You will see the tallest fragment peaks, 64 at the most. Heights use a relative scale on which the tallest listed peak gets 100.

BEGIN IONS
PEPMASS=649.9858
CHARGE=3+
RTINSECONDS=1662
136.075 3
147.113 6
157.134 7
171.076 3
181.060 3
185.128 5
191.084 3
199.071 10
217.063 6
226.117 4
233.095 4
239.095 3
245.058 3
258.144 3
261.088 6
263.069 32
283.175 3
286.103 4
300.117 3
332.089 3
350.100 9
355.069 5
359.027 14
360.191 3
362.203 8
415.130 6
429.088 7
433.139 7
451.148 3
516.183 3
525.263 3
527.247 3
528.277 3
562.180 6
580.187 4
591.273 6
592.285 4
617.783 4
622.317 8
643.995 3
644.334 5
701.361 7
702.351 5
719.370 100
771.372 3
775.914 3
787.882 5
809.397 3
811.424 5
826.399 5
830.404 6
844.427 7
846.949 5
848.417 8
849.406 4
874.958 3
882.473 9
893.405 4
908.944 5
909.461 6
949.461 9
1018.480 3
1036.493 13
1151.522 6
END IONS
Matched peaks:
| m/z | ion |
|---|---|
| 147.113 | y1 +K |
| 893.405 | y8 |
| 787.882 | y13++ |
| 844.427 | y14++ +I |
| 908.944 | y15++ +E |
| 261.088 | b2 +ME |
| 528.277 | b8++ |
| 233.095 | a2 |
| 136.075 | immonium Y |
Possible identities:
* MEIYRPHKANAEEMTK | 90%
PTMs: none; Mass error: +0.7 ppm; Explained intensity: 9%; Taxon: Mus musculus; Stretches of unproven order: Y4-K8, A9-T15
Further peaks fit a co-eluting peptide: M(ox)DSTEPPYSQK (2+), giving b2 263.069, b3 350.100, y3 362.203, b4 451.148, y4 525.263, b5 580.187, y5 622.317, y6 719.370, y8 949.461, y9 1036.493

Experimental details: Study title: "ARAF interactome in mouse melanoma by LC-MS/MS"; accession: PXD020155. The specimen is from Mus musculus. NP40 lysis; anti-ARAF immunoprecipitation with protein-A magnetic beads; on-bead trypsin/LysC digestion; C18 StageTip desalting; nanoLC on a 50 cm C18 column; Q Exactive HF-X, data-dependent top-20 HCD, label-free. Sample conditions: strain: NRAS-mutated mouse melanoma cells; material: cultured melanoma cells; medium: HAM F-12 with 10% fetal bovine serum; extract: anti-ARAF immunoprecipitation, on-bead tryptic digest. The digest was prepared with trypsin. The fragmentation method was HCD, and the measurements were made on Q Exactive HF-X.